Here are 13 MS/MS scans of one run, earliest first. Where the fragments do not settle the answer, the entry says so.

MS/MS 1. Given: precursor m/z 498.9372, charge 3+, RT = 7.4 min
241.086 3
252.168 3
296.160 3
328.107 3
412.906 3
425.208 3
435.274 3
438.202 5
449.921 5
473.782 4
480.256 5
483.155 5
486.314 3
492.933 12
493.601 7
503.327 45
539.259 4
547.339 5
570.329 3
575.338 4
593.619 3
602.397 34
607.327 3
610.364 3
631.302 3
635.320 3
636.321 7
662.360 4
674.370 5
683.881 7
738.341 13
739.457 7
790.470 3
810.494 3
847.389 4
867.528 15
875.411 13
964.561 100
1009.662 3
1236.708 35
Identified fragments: y9+ at 964.561, y4+ at 503.327, y12+ at 1236.708, y5+ at 602.397, y8+ at 867.528, b8-H2O+ at 738.341, b9-H2O+ at 875.411, prec-H2O+++ at 492.933, y6+ at 739.457, y13-H2O++ at 674.370, b9-H2O++ at 438.202, y11++ at 575.338, y9-H2O++ at 473.782, y7+ at 810.494, y12-NH3++ at 610.364, b2-H2O+ at 241.086, y4++ at 252.168
Top hit: EESGKPGAHVTVK(+27.99)K
Reliability: likely
Alternative assignments: EESGKPGAHVT(+27.99)VKK - unlikely
Protein's organism: Homo sapiens

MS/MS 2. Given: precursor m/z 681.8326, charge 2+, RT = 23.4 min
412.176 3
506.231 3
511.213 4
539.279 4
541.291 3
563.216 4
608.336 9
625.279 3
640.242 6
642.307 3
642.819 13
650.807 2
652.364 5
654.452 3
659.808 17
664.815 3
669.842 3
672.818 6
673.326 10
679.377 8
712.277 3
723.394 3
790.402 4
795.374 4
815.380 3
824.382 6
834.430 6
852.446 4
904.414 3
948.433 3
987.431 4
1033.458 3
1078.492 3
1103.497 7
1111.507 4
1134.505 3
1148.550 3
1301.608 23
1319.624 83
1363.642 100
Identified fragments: prec-NH3++ at 673.326, prec-H2O++ at 672.818, b6+ at 640.242, y7-H2O+ at 834.430, b8+ at 824.382, y5+ at 652.364, b9+ at 987.431, y7+ at 852.446, y4+ at 539.279, b5+ at 511.213, y6+ at 723.394
Top hit: SKAEAEALYQTK with an aluminium ion in place of three protons (+23.958 Da); the site is not settled
Reliability: possible
Alternative assignments: -

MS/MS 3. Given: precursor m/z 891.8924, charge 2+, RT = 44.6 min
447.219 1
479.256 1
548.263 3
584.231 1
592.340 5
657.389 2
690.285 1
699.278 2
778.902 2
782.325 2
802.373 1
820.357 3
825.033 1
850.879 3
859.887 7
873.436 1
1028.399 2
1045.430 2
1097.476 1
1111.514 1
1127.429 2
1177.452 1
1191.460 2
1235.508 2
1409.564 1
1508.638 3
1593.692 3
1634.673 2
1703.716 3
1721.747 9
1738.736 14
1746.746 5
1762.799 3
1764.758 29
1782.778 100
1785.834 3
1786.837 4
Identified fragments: prec-CH4SO++ at 859.887, b5+ at 592.340, y5+ at 548.263, b10+ at 1235.508, y10-CH4SO+ at 1127.429, y4+ at 447.219, b4+ at 479.256
Top hit: VIEHIM(+15.99)EDLDTNADK, carrying an aluminium ion in place of three protons (+23.958 Da) at an undetermined site
Reliability: possible
Alternative assignments: -

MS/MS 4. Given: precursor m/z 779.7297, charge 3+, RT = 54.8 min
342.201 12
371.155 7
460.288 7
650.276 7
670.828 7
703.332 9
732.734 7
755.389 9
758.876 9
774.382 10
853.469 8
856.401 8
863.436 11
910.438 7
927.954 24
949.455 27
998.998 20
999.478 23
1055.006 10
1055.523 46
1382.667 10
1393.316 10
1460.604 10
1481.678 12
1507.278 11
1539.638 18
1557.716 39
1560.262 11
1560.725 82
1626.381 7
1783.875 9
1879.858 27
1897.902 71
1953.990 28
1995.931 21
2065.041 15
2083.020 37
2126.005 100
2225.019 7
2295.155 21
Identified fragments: y16-NH3+ at 1879.858, b3+ at 342.201, y14++ at 863.436, y7+ at 853.469, y4+ at 460.288
Top hit: LVEVNGENVEK(+43.01)ETHQQVVSR
Reliability: unlikely
Alternative assignments: -

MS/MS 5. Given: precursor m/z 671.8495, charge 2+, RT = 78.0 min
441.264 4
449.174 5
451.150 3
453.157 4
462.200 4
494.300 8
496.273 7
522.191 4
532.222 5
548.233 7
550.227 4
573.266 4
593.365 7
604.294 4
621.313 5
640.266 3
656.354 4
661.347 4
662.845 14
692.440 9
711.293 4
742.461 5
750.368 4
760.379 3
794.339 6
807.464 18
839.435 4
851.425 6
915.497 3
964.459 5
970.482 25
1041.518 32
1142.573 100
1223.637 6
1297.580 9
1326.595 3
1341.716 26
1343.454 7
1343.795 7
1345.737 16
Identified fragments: y10+ at 1142.573, y9+ at 1041.518, y8+ at 970.482, y7+ at 807.464, prec-H2O++ at 662.845, y6+ at 692.440, y4+ at 494.300, y5+ at 593.365, y11-H2O+ at 1223.637, int(TAM(+31.99)D) at 451.150
Top hit: TVTAM(+31.99)DVVYALK
Reliability: probable
Alternative assignments: -
Protein's organism: Homo sapiens

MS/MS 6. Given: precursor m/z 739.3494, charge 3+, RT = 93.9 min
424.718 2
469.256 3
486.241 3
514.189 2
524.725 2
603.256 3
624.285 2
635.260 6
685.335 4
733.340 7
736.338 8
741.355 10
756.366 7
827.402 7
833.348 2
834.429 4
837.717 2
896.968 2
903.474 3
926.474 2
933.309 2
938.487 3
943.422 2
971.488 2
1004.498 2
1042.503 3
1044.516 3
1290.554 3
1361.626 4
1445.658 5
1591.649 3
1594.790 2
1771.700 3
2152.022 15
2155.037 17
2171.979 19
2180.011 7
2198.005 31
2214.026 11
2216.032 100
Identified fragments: prec+ at 2216.032, prec-H2O+++ at 733.340, y6+ at 756.366, y7+ at 827.402, y5+ at 685.335, y15-NH3++ at 834.429, b12+ at 1290.554, y3+ at 469.256, b9++ at 486.241, b9+ at 971.488, y8+ at 926.474
Top hit: AGYTDKVVIGM(+15.99)DVAASEFFR + an aluminium ion in place of three protons (+23.958 Da) (site open)
Reliability: possible
Alternative assignments: -

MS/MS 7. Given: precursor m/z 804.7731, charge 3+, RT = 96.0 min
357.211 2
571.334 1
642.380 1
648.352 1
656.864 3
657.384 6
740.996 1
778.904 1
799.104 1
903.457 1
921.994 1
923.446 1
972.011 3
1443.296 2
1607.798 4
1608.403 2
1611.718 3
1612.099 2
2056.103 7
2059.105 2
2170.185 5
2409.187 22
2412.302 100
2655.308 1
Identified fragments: prec+ at 2412.302, y18+ at 2056.103, y17++ at 972.011, y11++ at 656.864, b3+ at 357.211, prec-NH3+++ at 799.104, y13++ at 778.904, b6+ at 642.380, b5+ at 571.334, y11-NH3++ at 648.352
Top hit: DKILTATIEN(+0.98)NRVILEIDNAR
Reliability: likely
Alternative assignments: DKILTATIENN(+0.98)RVILEIDNAR - unlikely; DKILTATIENNRVILEIDN(+0.98)AR - unlikely
Protein's organism: Homo sapiens

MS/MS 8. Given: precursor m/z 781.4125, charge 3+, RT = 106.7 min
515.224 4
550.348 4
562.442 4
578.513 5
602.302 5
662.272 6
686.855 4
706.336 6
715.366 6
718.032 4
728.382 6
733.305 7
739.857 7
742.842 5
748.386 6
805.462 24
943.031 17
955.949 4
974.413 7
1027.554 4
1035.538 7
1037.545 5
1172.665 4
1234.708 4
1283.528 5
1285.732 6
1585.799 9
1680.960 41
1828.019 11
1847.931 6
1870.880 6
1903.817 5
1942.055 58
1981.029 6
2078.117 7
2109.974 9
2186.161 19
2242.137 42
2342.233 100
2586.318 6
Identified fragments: prec+ at 2342.233, y18+ at 1942.055, y15+ at 1680.960, y14++ at 805.462, y20+ at 2186.161, y17++ at 943.031, y16+ at 1828.019, b8+ at 733.305, y21+++ at 748.386, b7+ at 662.272, y11+ at 1285.732, y10+ at 1172.665, y19-NH3++ at 1027.554
Top hit: VGDEGGFAPNILENKEGLELLK
Reliability: probable
Alternative assignments: -
Protein's organism: Homo sapiens | Specificity: one end was not made by the enzyme

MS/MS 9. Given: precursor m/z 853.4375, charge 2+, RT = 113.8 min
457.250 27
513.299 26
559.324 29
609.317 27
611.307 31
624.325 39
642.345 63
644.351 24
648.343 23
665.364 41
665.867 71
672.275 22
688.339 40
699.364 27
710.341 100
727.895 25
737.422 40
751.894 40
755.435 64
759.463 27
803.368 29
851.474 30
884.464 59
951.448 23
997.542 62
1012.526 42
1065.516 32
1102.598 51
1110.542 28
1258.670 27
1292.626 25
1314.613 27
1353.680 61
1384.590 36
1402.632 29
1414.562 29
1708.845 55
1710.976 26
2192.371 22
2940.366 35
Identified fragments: b7+ at 755.435, b6+ at 642.345, b9+ at 997.542, b8+ at 884.464, b7-H2O+ at 737.422, b6-H2O+ at 624.325, b5+ at 513.299, y8+ at 951.448
Top hit: TLQGLEIELQSQLSM(+15.99)
Reliability: possible
Alternative assignments: TIQGLEIELQSQLSM(+15.99) - possible

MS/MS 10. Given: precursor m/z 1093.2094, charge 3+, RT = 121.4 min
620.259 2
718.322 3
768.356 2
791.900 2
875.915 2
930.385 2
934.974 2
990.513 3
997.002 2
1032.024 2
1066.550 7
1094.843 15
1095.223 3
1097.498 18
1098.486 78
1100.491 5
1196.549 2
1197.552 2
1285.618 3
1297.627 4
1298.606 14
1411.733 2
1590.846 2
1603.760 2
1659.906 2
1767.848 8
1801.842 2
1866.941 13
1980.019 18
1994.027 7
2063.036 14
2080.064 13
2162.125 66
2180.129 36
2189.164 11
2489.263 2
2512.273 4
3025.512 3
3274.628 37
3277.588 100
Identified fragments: y9+ at 1098.486, b20-H2O+ at 2162.125, b20+ at 2180.129, b18+ at 1980.019, b19-H2O+ at 2063.036, y11+ at 1298.606, b17+ at 1866.941, b16+ at 1767.848, b11+ at 1285.618, b18++ at 990.513, y10+ at 1197.552, y5+ at 620.259, b19-H2O++ at 1032.024, b16-NH3++ at 875.915, b14++ at 791.900, y22+ at 2489.263, y7+ at 930.385, y18++ at 997.002
Top hit: M(+15.99)KEIAEAYLGYPVTNAVITVPAYFNDSQR(+0.98)
Reliability: possible
Alternative assignments: M(+15.99)KEIAEAYLGYPVTNAVITVPAYFN(+0.98)DSQR - unlikely; M(+15.99)KEIAEAYLGYPVTNAVITVPAYFNDSQ(+0.98)R - unlikely
Protein's organism: Homo sapiens

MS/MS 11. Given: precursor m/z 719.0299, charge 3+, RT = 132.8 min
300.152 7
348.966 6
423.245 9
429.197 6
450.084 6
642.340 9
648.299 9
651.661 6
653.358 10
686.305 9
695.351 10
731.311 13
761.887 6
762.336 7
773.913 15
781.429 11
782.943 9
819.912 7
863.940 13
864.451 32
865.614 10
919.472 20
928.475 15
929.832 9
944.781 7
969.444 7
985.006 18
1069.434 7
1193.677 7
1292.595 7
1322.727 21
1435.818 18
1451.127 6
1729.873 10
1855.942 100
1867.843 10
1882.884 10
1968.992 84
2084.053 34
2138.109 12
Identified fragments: y15+ at 1855.942, y16+ at 1968.992, y17+ at 2084.053, y11+ at 1322.727, y15-H2O++ at 919.472, y16++ at 985.006, y12+ at 1435.818, y15++ at 928.475, y13-NH3++ at 773.913, y14++ at 863.940, y11-NH3++ at 653.358, y17+++ at 695.351, y10+ at 1193.677, b3+ at 300.152, b4+ at 429.197
Top hit: ADLEM(+31.99)QIESLKEELAYLK
Reliability: possible
Alternative assignments: -

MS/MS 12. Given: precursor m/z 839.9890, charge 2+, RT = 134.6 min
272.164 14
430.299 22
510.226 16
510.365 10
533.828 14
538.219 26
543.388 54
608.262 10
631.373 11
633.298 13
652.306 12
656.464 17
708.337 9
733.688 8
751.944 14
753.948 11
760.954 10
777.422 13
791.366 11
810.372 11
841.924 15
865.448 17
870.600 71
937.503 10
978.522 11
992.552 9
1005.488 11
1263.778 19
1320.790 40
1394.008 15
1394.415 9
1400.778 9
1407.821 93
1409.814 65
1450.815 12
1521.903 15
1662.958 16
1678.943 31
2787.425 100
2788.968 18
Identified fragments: y13+ at 1407.821, y5+ at 543.388, y12+ at 1320.790, y4+ at 430.299, y11+ at 1263.778, y6+ at 656.464, y14-H2O++ at 751.944, b3+ at 272.164, b10-H2O+ at 1005.488, y14++ at 760.954
Top hit: SALSGHLET(+27.99)VILGLLK
Reliability: unlikely
Alternative assignments: -

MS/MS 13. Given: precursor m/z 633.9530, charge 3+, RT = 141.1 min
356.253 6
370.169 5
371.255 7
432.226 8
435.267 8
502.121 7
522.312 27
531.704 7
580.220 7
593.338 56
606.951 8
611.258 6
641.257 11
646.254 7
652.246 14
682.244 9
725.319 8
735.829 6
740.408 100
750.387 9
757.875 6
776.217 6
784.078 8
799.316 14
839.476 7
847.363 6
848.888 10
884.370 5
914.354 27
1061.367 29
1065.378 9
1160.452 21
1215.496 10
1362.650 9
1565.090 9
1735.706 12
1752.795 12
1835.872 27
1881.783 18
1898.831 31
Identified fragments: y6+ at 740.408, y5+ at 593.338, b9+ at 1061.367, y4+ at 522.312, b8+ at 914.354, b10+ at 1160.452, b7+ at 799.316, y15+ at 1752.795, b6-H2O+ at 682.244, y3+ at 435.267, y12-H2O++ at 725.319, y7+ at 839.476
Top hit: FGVEQDVDM(+15.99)VFASFIR with an aluminium ion in place of three protons (+23.958 Da) (unlocalised)
Reliability: probable
Alternative assignments: -
Protein's organism: Homo sapiens

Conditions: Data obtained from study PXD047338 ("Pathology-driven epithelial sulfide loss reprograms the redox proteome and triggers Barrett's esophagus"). organism=Homo sapiens. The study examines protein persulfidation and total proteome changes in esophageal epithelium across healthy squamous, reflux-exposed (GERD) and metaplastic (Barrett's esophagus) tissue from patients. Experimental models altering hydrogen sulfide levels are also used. Conditions of this sample: material: esophageal biopsy. The proteins were cleaved with trypsin. Data were collected on timsTOF Pro 2.